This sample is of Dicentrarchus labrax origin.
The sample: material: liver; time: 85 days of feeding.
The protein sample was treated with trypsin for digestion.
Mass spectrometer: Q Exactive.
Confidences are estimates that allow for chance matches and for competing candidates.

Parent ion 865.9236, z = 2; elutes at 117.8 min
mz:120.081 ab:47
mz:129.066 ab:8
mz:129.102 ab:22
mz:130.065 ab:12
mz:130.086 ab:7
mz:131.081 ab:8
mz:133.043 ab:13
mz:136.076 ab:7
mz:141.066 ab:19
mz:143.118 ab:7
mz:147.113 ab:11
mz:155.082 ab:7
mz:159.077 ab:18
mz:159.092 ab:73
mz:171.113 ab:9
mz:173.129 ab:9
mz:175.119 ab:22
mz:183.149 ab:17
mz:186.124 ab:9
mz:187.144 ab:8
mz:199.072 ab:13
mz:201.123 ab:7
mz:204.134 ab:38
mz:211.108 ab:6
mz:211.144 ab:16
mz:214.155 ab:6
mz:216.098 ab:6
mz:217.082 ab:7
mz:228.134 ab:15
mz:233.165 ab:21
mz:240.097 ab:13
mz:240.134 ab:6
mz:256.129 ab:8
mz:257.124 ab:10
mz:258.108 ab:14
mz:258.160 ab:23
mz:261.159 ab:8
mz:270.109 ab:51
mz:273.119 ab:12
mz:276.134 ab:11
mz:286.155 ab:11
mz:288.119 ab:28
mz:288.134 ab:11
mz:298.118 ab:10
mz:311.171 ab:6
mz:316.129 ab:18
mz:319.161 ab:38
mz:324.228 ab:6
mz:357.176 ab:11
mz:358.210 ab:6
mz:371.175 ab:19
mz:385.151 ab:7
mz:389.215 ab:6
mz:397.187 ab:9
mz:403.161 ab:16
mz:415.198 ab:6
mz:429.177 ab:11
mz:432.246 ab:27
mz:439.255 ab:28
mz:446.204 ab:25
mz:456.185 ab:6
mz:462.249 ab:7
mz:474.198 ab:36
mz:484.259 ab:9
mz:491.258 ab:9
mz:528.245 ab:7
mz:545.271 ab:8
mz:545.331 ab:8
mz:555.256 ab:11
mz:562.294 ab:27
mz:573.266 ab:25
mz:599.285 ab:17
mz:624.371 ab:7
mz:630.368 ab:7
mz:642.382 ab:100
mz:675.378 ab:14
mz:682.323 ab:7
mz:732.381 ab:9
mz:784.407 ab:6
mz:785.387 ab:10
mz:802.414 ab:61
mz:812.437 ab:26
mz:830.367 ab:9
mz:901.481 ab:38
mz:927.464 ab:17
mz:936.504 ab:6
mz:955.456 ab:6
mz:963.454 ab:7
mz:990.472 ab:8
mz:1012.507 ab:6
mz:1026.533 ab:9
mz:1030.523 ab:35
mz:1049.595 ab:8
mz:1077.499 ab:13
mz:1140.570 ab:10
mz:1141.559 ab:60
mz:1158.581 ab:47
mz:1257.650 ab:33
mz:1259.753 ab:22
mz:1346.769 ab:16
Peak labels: 147.113 y1 +K, 204.134 y2 +G, 319.161 y3 +D, 432.246 y4 +L, 545.331 y5 +L, 642.382 y6 +P, 802.414 y7 +C(cam), 901.481 y8 +V, 1030.523 y9 +E, 1158.581 y10 +Q, 1257.650 y11 +V, 159.077 b2 +AS, 288.119 b3 +E, 474.198 b4 +W, 573.266 b5 +V, 830.367 b7 +QE, 129.102 y1-H2O, 130.086 y1-NH3, 186.124 y2-H2O, 624.371 y6-H2O, 784.407 y7-H2O, 785.387 y7-NH3, 1012.507 y9-H2O, 1140.570 y10-H2O, 1141.559 y10-NH3, 141.066 b2-H2O, 270.109 b3-H2O, 456.185 b4-H2O, 555.256 b5-H2O, 131.081 a2, 446.204 a4, 545.271 a5, 183.149 internal-PL-CO, 199.072 internal-SE-H2O, 211.144 internal-PL, 217.082 internal-SE, 228.134 internal-VQ, 240.097 internal-QE-H2O, 258.108 internal-QE, 258.160 internal-WV-CO, 286.155 internal-WV, 288.134 internal-EW-CO, 298.118 internal-EW-H2O, 316.129 internal-EW, 324.228 internal-PLL, 357.176 internal-VQE, 371.175 internal-C(cam)PL, 385.151 internal-SEW-H2O, 397.187 internal-EWV-H2O, 403.161 internal-SEW, 415.198 internal-EWV, 439.255 internal-PLLD, 484.259 internal-C(cam)PLL, 133.043 imm. C(cam), 159.092 imm. W
Assignment: ASEWVQEVC(cam)PLLDGK
Confidence in the match: confident
Other contenders: none found
Mods: carbamidomethylation on C9 | Elemental formula: C76H119N19O25S | Monoisotopic mass: 1729.8345 Da | Precursor error: -1.1 ppm | Explained intensity: 70% | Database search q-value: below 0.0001 | Source protein: Alanine--tRNA ligase (AARS, A0A8C4ETP0) | Location: 952-966 | Neutral mass: 1729.833 Da